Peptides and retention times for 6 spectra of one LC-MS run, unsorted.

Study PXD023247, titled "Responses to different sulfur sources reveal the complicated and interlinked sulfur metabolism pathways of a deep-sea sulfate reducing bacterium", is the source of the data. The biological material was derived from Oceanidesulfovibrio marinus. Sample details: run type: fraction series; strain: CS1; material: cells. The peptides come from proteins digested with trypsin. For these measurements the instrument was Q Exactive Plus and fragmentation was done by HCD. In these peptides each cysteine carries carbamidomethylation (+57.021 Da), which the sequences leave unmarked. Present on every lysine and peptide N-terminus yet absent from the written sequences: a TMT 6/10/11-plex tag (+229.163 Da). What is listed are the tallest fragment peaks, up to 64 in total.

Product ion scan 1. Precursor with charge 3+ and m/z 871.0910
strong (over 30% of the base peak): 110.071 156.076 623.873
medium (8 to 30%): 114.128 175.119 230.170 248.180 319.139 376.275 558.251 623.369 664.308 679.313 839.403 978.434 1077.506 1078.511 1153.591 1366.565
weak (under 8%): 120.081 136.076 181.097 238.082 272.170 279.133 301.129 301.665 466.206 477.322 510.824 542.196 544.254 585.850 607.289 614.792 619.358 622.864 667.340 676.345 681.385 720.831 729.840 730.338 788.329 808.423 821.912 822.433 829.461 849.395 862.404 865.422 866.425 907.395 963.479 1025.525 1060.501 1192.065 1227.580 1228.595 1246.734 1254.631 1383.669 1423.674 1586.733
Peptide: FDDEGNAHIETPAYPWQHVR
Reliability: 99%
Peak identities: {"y1": 175.119, "y6": 822.433, "y9": 1153.591, "y10": 1254.631, "y11": 1383.669, "y18 2+": 1060.501, "b3": 607.289, "b6": 907.395, "b7": 978.434, "b8 2+": 558.251, "b9": 1228.595, "b9 2+": 614.792, "b10 2+": 679.313, "b11 2+": 729.840, "b11-H2O 2+": 720.831, "p-NH3 3+": 865.422, "imm. H": 110.071, "imm. F": 120.081, "imm. Y": 136.076, "tag ion": 230.170, "b11 2+ M+1": 730.338}
RT (min): 34.4

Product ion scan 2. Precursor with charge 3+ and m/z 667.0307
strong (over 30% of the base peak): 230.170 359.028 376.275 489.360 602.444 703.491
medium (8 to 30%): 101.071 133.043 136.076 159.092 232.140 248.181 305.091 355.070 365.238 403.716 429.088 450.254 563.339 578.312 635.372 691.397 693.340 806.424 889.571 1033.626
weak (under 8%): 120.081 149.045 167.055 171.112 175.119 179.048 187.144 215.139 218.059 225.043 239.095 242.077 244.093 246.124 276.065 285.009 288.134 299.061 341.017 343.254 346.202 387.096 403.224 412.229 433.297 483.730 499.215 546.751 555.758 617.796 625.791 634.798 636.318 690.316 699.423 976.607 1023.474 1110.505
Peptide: LGYQDCGSWTLLK
Reliability: 99%
Peak identities: {"y1": 376.275, "y2": 489.360, "y3": 602.444, "y4": 703.491, "y5": 889.571, "y6": 976.607, "y7": 1033.626, "b1": 343.254, "b3": 563.339, "b4": 691.397, "b5": 806.424, "b7": 1023.474, "b8": 1110.505, "internal TL-CO": 187.144, "internal TL": 215.139, "internal CG": 218.059, "internal QD": 244.093, "internal DC": 276.065, "internal WT": 288.134, "internal CGS": 305.091, "imm. Q": 101.071, "imm. C(cam)": 133.043, "imm. Y": 136.076, "imm. W": 159.092, "tag ion": 230.170}
RT (min): 40.7

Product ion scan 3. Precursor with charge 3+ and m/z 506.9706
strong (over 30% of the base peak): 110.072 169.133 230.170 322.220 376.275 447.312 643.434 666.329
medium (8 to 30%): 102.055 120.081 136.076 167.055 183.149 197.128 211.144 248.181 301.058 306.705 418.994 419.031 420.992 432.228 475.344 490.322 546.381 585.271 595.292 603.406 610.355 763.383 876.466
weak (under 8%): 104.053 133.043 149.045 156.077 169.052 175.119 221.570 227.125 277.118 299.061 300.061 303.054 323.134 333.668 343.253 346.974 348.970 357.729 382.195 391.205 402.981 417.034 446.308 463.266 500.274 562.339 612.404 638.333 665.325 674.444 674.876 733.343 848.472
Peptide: SDYAPIPVAK
Reliability: 99%
Peak identities: {"y1": 376.275, "y2": 447.312, "y3": 546.381, "y4": 643.434, "y4 2+": 322.220, "b2": 432.228, "b3": 595.292, "b4": 666.329, "b5": 763.383, "b6": 876.466, "a4": 638.333, "a6": 848.472, "internal PV-CO": 169.133, "internal PI-CO": 183.149, "internal PV": 197.128, "internal PI": 211.144, "imm. Y": 136.076, "tag ion": 230.170}
RT (min): 35.9

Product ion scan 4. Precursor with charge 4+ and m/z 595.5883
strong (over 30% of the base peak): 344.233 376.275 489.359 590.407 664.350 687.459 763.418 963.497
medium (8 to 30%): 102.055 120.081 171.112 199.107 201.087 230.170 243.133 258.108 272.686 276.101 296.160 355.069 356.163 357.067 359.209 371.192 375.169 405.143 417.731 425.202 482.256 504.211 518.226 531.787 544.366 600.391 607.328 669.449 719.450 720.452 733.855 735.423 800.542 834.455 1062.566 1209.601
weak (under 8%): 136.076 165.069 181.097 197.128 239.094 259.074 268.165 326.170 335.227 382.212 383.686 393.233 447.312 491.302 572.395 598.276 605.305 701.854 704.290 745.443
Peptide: YVDGVAEVM[Oxidation]QEILPTLK
Reliability: 99%
Peak identities: {"y1": 376.275, "y2": 489.359, "y3": 590.407, "y4": 687.459, "y4 2+": 344.233, "y5": 800.542, "b1": 393.233, "b3": 607.328, "b4": 664.350, "b5": 763.418, "b6": 834.455, "b7": 963.497, "b8": 1062.566, "b9": 1209.601, "y3-H2O": 572.395, "y4-H2O": 669.449, "y4-H2O 2+": 335.227, "a5": 735.423, "internal VA": 171.112, "internal PT-H2O": 181.097, "internal PT": 199.107, "internal AE": 201.087, "internal EI": 243.133, "internal QE": 258.108, "internal M[Oxidation]Q": 276.101, "internal QEI": 371.192, "internal VM[Oxidation]Q": 375.169, "internal M[Oxidation]QE": 405.143, "internal EVM[Oxidation]Q": 504.211, "internal M[Oxidation]QEI": 518.226, "imm. E": 102.055, "imm. Y": 136.076, "tag ion": 230.170}
RT (min): 53.2

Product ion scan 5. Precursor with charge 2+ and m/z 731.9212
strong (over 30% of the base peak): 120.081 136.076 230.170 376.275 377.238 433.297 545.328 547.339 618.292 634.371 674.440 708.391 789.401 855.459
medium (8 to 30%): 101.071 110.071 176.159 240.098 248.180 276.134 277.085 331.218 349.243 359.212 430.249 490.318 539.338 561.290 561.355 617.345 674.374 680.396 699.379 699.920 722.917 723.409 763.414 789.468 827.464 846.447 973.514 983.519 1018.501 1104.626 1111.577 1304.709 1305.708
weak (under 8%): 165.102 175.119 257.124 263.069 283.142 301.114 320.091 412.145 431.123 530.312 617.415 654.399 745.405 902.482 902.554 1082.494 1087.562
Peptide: EAMLDLANK
Reliability: 99%
Peak identities: {"y1": 376.275, "y2": 490.318, "y3": 561.355, "y4": 674.440, "y5": 789.468, "y6": 902.554, "y8": 1104.626, "b1": 359.212, "b2": 430.249, "b3": 561.290, "b4": 674.374, "b5": 789.401, "b6": 902.482, "b7": 973.514, "b8": 1087.562, "a1": 331.218, "p-H2O 2+": 722.917, "p-NH3 2+": 723.409, "tag ion": 230.170}
Further peaks fit a co-eluting peptide: FPAYFQQGDM[Oxidation]ESNGK, charge 3, m/z 731.70; its peaks: y2 433.297, b3 545.328, y3 547.339, y4 634.371, b4 708.391, y5 763.414, b5 855.459, b6 983.519, y8 1082.494, b7 1111.577
RT (min): 38.3

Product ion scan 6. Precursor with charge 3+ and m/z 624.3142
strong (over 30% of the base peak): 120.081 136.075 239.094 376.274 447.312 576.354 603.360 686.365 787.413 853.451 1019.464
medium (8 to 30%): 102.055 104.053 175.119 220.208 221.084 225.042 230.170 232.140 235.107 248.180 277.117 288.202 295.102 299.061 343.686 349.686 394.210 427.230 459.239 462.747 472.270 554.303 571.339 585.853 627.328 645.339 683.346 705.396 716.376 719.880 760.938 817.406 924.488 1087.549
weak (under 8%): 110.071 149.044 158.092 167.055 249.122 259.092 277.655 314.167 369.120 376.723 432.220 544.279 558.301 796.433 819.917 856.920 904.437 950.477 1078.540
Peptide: NQVDMSDFEEAK
Reliability: 99%
Peak identities: {"y1": 376.274, "y2": 447.312, "y3": 576.354, "y4": 705.396, "b2": 472.270, "b3": 571.339, "b4": 686.365, "b5": 817.406, "b6": 904.437, "b7": 1019.464, "internal FE-CO": 249.122, "internal EE": 259.092, "internal FE": 277.117, "imm. E": 102.055, "imm. M": 104.053, "imm. F": 120.081, "tag ion": 230.170}
RT (min): 32.9